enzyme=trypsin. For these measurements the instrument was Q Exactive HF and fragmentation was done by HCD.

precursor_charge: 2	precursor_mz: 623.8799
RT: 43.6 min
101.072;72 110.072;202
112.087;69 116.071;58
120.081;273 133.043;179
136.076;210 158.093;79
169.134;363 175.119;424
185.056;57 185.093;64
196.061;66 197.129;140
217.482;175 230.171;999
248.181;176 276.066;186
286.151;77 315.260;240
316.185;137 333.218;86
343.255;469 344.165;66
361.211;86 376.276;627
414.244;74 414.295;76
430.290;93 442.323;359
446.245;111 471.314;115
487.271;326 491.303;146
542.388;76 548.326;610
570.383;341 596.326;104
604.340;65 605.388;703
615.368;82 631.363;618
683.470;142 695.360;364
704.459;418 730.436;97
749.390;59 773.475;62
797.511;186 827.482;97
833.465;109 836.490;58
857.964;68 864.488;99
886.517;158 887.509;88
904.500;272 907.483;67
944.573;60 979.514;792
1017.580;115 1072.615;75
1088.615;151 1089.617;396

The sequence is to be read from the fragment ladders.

The precursor ion at m/z 623.8799 carries charge 2+, so its neutral mass is 1245.745 Da.

y ladder, read from the C-terminal end, beginning with water plus a proton (19.018):
y1 175.119: +156.101 = R
y? 833.465: +658.346 = unidentified residues
y? 904.500: +71.035 = A
Remainder from the last y ion to MH+: 342.25 = L/I with the terminal +229.16

b-ion series, N-terminus onward, starting at 1.007 (a proton):
b1 343.255: +342.248 = L/I with the terminal +229.16
b2 414.295: +71.040 = A
b3 471.314: +57.019 = G
b4 570.383: +99.069 = V
b5 683.470: +113.087 = L/I
b6 797.511: +114.041 = N
b7 944.573: +147.062 = F
MH+ less water exceeds the last b ion by 284.17, corresponding to perhaps Q + R (order unknown)

b 944.573 plus y 175.119 differs from the neutral mass plus two protons by 128.07 = Q

For the matched peptide, [TMT6plex]-LAGVINFQR, the calculated mass is 1245.740 Da. Caveat: nothing in these steps tells L from I.

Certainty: firm
Marked peaks:
| m/z | ion |
|---|---|
| 101.072 | imm(Q) |
| 112.087 | imm(R-NH3) |
| 120.081 | imm(F) |
| 158.093 | y1-NH3 |
| 175.119 | y1 |
| 230.171 | intact tag |
| 286.151 | y2-NH3 |
| 315.260 | a1 |
| 343.255 | b1 |
| 414.295 | b2 |
| 471.314 | b3 |
| 542.388 | a4 |
| 570.383 | b4 |
| 615.368 | parent-NH3++ |
| 683.470 | b5 |
| 797.511 | b6 |
| 833.465 | y7 |
| 904.500 | y8 |
| 944.573 | b7 |